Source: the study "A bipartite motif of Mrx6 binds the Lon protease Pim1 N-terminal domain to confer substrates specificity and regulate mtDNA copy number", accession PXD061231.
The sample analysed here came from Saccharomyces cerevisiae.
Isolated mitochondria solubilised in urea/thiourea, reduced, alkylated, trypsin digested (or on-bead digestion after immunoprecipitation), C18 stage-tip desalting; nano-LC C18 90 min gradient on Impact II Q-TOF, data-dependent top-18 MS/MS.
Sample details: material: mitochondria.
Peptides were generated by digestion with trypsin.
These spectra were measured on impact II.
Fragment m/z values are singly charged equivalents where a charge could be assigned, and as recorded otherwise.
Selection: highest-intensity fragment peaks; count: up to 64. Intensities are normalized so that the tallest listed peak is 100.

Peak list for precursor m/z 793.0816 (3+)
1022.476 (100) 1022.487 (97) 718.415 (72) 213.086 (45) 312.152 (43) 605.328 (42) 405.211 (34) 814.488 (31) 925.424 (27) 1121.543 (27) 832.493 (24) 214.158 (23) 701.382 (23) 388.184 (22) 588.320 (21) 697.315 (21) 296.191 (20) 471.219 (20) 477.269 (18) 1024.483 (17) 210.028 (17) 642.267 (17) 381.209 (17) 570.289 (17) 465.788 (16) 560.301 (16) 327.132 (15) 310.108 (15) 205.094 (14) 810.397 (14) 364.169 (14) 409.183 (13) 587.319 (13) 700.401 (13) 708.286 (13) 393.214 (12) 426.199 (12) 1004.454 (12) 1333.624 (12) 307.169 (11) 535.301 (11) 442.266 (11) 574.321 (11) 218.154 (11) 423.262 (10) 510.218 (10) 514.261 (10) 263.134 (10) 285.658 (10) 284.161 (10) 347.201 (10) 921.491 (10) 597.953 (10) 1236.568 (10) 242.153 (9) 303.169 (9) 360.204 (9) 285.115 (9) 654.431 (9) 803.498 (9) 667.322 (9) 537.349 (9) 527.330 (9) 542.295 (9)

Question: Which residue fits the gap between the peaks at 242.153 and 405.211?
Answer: Gap of 163.058 observed, consistent with residue mass 163.063 for tyrosine (Y).

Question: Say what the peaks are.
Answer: {"y3": 381.209, "y6": 697.315, "y7": 810.397, "y8": 925.424, "y9": 1022.476, "y10": 1121.543, "y11": 1236.568, "y12": 1333.624, "y12 2+": 667.322, "b2": 242.153, "b3": 405.211, "b5": 605.328, "b6": 718.415, "y9-H2O": 1004.454, "b3-NH3": 388.184, "b5-H2O": 587.319, "b6-H2O": 700.401, "b6-NH3": 701.382, "a2": 214.158, "internal PD": 213.086, "internal PDV": 312.152, "internal NPD": 327.132, "internal VNPD": 426.199, "internal LYTV": 477.269, "internal PDLSND": 642.267}

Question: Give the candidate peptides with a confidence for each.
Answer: QLYTVLIVNPDVPDLSNDSFK
Conf.: high, 99%
Also possible: none close

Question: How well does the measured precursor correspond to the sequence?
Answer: Calc. m/z 793.0810, error +0.7 ppm.

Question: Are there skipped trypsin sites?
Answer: No, none.

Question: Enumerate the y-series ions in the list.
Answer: y3, y6, y7, y8, y9, y10, y11 and y12.

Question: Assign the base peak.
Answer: m/z 1022.476 is assigned as y9, that is, the last 9 residues (PDLSNDSFK), charge 1+.